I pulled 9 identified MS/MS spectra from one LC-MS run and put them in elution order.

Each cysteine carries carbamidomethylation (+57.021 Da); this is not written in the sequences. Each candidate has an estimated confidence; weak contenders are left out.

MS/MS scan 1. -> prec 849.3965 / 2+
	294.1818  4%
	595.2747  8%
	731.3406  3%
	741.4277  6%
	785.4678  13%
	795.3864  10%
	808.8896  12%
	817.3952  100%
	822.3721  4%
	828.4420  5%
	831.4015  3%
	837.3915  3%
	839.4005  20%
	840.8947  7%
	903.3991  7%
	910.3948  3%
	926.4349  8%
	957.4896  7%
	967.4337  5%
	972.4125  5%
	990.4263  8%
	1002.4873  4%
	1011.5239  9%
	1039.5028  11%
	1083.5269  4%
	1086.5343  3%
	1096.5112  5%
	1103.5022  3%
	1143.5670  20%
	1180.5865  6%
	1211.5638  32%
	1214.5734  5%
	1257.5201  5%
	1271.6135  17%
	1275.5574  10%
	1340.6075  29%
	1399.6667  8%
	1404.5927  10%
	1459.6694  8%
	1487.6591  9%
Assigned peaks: 294.1818 y2 | 595.2747 y5 | 795.3864 y7 | 967.4337 y9 | 731.3406 b7 | 903.3991 b9 | 990.4263 b10 | 1103.5022 b11 | 1275.5574 b13 | 1404.5927 b14 | 839.4005 b9-CH4SO | 926.4349 b10-CH4SO | 972.4125 b10-H2O | 1211.5638 b13-CH4SO | 1340.6075 b14-CH4SO | 817.3952 p-CH4SO^2 | 840.8947 p-NH3^2
Possible peptides:
1. RM[Oxidation]GAEVAGDSIGDEFK (confidence 0.90)
Likely interfering peptide: GLGAGAGAGEESPATSLPR/2 at m/z 849.43, with 741.4277 y7 | 957.4896 y9 | 1086.5343 y10 | 1143.5670 y11 | 1271.6135 y13 | 1399.6667 y15

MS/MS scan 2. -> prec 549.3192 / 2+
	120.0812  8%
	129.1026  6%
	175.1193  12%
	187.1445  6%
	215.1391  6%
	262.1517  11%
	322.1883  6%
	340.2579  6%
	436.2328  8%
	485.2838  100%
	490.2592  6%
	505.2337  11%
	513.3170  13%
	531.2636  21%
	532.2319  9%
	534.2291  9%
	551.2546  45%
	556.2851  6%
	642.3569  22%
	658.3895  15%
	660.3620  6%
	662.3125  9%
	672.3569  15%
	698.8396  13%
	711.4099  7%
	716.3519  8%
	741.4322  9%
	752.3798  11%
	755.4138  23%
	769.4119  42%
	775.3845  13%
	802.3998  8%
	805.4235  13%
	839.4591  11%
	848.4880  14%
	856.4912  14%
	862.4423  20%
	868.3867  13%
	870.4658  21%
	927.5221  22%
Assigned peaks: 175.1193 y1 | 513.3170 y5 | 856.4912 y8 | 927.5221 y9 | 642.3569 b7 | 839.4591 y8-NH3
Possible peptides:
1. AVATLEGLPAR (confidence 0.99)

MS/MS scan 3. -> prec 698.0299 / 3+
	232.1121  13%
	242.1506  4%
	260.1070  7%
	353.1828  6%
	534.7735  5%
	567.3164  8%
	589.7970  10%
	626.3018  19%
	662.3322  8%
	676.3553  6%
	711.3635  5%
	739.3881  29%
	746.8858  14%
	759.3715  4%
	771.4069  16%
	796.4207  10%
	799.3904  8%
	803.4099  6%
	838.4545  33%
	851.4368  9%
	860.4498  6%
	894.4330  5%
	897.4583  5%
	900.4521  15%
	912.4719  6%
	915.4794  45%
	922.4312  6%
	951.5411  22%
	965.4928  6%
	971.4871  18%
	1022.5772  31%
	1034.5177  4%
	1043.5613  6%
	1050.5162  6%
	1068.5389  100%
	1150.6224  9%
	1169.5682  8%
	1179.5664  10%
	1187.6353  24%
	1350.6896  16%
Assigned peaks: 676.3553 y6 | 915.4794 y9 | 1187.6353 y12 | 1350.6896 y13 | 711.3635 y14^2 | 746.8858 y15^2 | 796.4207 y16^2 | 860.4498 y17^2 | 260.1070 b2 | 851.4368 y17-H2O^2 | 900.4521 b18-NH3^2 | 232.1121 a2 | 242.1506 int. VAA
Possible peptides:
1. CVIQVAAYGSKPAAEVATEK (confidence 0.99)
Likely interfering peptide: ELQALVLGHQER/2 at m/z 696.89, with 626.3018 y5 | 739.3881 y6 | 838.4545 y7 | 951.5411 y8 | 1022.5772 y9

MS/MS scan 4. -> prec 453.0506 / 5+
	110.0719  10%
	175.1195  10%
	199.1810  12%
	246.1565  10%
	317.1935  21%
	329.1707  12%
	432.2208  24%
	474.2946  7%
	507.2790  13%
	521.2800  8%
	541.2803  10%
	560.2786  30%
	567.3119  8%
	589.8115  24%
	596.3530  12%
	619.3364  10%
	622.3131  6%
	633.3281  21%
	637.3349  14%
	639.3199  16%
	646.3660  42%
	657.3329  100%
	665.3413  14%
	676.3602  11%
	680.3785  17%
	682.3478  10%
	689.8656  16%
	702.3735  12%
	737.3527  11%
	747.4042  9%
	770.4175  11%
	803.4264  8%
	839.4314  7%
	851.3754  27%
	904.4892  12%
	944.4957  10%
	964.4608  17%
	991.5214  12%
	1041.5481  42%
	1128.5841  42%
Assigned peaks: 175.1195 y1 | 246.1565 y2 | 317.1935 y3 | 432.2208 y4 | 560.2786 y6 | 657.3329 y7 | 329.1707 y7^2 | 770.4175 y8 | 639.3199 y7-H2O | 199.1810 a2 | 110.0719 imm. H
Possible peptides:
1. LLSPLELHTNVHHLPGADAAR (confidence 0.90)

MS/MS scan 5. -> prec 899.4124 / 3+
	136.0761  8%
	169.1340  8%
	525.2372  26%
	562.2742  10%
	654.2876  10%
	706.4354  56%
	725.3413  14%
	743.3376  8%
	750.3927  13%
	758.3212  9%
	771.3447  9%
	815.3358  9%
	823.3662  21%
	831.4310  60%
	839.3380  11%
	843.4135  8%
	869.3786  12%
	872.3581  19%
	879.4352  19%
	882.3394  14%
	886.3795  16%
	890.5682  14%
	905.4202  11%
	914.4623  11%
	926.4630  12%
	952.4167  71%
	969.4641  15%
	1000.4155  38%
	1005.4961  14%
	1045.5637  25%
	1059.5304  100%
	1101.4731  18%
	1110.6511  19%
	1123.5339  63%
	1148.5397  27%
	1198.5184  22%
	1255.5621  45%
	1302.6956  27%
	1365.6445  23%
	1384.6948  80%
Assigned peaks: 839.3380 y7 | 1101.4731 y9 | 1198.5184 y10 | 1255.5621 y11 | 886.3795 b7 | 1000.4155 b8 | 136.0761 imm. Y
Possible peptides:
1. MCALHCINSLLQGPVYDETEMSK (confidence 0.90)

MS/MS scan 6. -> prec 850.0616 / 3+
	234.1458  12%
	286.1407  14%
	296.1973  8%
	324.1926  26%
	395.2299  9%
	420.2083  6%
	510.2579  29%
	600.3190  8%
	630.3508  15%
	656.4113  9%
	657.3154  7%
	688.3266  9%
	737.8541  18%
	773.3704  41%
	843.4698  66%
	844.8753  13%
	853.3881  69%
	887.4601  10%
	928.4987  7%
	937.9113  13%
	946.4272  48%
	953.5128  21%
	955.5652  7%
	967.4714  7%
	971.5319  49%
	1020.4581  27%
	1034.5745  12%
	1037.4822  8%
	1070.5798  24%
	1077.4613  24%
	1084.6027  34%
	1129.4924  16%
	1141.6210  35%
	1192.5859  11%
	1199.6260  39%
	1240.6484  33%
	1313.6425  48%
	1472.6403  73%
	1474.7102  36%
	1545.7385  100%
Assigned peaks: 234.1458 y2 | 420.2083 y4 | 630.3508 y6 | 843.4698 y8 | 971.5319 y9 | 1084.6027 y10 | 600.3190 y11^2 | 1474.7102 y13 | 737.8541 y13^2 | 1545.7385 y14 | 773.3704 y14^2 | 853.3881 y15^2 | 946.4272 y16^2 | 324.1926 b3 | 395.2299 b4 | 510.2579 b5 | 953.5128 y9-H2O | 844.8753 y15-NH3^2 | 937.9113 y16-NH3^2 | 296.1973 a3 | 286.1407 int. VAD
Possible peptides:
1. [Gln->pyro-Glu]-QLVADFWCACDDIQGRPIADSK (confidence 0.99)

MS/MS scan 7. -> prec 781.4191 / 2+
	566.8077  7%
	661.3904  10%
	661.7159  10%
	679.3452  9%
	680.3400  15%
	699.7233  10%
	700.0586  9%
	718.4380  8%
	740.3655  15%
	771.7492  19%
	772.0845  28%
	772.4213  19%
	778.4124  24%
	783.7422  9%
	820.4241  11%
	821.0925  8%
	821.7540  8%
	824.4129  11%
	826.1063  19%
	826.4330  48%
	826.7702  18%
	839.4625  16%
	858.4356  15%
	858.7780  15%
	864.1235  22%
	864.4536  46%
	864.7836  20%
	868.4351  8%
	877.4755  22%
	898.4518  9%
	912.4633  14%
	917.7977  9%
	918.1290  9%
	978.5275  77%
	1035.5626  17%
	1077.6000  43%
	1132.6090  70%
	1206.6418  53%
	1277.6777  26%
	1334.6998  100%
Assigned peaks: 679.3452 y5 | 778.4124 y6 | 877.4755 y7 | 978.5275 y8 | 1077.6000 y9 | 1206.6418 y10 | 1277.6777 y11 | 1334.6998 y12
Possible peptides:
1. NLGAEVTVVEFLDR (confidence 0.99)

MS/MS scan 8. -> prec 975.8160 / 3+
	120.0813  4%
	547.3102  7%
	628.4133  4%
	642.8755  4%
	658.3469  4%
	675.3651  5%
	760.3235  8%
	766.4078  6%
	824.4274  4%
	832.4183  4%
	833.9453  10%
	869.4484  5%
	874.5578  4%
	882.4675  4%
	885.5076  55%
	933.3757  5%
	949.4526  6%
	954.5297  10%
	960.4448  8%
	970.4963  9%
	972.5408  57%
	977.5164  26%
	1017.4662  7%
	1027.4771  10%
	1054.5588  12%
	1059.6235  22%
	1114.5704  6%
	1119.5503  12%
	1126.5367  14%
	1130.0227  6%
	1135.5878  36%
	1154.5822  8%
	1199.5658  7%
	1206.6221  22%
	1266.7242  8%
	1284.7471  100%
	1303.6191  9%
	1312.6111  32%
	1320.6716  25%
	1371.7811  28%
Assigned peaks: 547.3102 y5 | 675.3651 y6 | 885.5076 y8 | 972.5408 y9 | 1135.5878 y10 | 1206.6221 y11 | 1320.6716 y12 | 658.3469 y6-NH3 | 954.5297 y9-H2O | 120.0813 imm. F
Possible peptides:
1. GTEGSNGRPGLVADFFNAYSPLQGTLEK (confidence 0.90)

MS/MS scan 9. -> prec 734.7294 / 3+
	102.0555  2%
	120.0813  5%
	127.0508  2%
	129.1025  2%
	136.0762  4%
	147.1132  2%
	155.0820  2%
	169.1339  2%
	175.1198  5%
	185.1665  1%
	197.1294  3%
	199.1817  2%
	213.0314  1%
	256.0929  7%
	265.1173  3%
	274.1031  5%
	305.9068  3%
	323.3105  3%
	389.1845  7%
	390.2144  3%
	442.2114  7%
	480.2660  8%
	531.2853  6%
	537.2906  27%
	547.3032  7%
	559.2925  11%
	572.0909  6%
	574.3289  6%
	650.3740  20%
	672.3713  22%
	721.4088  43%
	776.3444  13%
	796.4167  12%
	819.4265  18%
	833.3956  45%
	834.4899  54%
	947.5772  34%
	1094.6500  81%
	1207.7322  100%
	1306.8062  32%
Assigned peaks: 175.1198 y1 | 480.2660 y4 | 537.2906 y5 | 650.3740 y6 | 721.4088 y7 | 834.4899 y8 | 947.5772 y9 | 1094.6500 y10 | 1207.7322 y11 | 1306.8062 y12 | 274.1031 b3 | 127.0508 b2-H2O | 256.0929 b3-H2O | 155.0820 int. PG | 389.1845 int. PGFS | 102.0555 imm. E | 120.0813 imm. F | 136.0762 imm. Y
Possible peptides:
1. GSEYPGFSAVLFLLALGPHAR (confidence 0.99)

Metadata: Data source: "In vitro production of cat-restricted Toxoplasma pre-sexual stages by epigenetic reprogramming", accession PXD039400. Species in the dataset: Homo sapiens and Toxoplasma gondii RH. The sample: strain: RH AP2XII-1 mAID / AP2XI-2 mAID; material: infected human foreskin fibroblast cells; genotype: AP2XII-1 and AP2XI-2 conditional double knockdown (auxin-inducible degron); treatment: indole-3-acetic acid (AP2 depletion); time: 48 h; medium: DMEM with 10% fetal bovine serum. Peptides were generated by digestion with trypsin. The mass spectrometer was Q Exactive HF.